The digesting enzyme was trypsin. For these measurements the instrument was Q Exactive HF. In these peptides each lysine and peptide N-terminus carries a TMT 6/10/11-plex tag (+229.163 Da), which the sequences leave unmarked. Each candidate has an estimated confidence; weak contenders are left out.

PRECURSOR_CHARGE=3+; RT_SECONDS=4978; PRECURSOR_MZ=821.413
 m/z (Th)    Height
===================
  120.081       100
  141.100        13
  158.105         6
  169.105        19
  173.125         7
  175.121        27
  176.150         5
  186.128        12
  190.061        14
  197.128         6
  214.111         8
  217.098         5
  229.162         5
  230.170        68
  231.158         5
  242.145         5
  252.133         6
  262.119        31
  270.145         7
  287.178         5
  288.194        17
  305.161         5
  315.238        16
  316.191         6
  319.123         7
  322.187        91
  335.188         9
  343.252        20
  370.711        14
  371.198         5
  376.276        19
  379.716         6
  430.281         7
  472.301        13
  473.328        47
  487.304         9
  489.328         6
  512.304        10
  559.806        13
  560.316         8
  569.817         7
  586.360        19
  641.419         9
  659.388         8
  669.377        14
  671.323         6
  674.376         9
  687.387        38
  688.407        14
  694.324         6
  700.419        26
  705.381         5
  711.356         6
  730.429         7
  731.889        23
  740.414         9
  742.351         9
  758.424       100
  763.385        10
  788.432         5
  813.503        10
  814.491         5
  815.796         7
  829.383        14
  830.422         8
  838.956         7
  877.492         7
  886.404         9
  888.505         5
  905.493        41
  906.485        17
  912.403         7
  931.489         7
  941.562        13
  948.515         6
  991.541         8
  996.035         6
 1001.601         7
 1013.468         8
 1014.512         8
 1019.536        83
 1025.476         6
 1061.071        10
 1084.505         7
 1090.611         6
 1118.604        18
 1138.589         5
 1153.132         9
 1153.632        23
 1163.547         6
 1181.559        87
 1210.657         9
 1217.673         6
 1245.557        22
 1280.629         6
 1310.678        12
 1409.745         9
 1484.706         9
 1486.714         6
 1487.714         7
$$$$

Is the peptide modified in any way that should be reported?
Yes. Modification(s): oxidation on M14.

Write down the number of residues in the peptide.
21 residues.

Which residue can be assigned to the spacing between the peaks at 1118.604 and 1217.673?
The gap comes to 99.069. The residue that fits is valine (V), residue mass 99.068.

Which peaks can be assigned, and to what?
| m/z | ion |
|---|---|
| 175.12 | y1+ |
| 322.19 | y2+ |
| 742.35 | y6+ |
| 829.38 | y7+ |
| 1245.56 | y11+ |
| 343.25 | b1+ |
| 472.30 | b2+ |
| 687.39 | b5+ |
| 758.42 | b6+ |
| 905.49 | b7+ |
| 1019.54 | b8+ |
| 1118.60 | b9+ |
| 1217.67 | b10+ |
| 305.16 | y2-NH3+ |
| 1013.47 | y9-CH4SO+ |
| 1084.51 | y10-CH4SO+ |
| 1181.56 | y11-CH4SO+ |
| 1280.63 | y12-CH4SO+ |
| 669.38 | b5-H2O+ |
| 740.41 | b6-H2O+ |
| 659.39 | a5+ |
| 730.43 | a6+ |
| 877.49 | a7+ |
| 991.54 | a8+ |
| 1090.61 | a9+ |
| 252.13 | int(PAT-H2O) |
| 270.15 | int(PAT) |
| 120.08 | imm. F |
| 230.17 | cleaved tag |

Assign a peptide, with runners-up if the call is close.
LEGGTAFNVVPATM(ox)SASFDFR (0.99)

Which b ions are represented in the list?
b1, b2, b5, b6, b7, b8, b9 and b10.

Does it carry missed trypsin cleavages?
None present.

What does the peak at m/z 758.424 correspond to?
m/z 758.424 = b6+; the first 6 residues (LEGGTA), charge 1+.

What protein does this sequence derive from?
N-acyl-aliphatic-L-amino acid amidohydrolase (ACY1, F6R8T8), residues 256 to 276.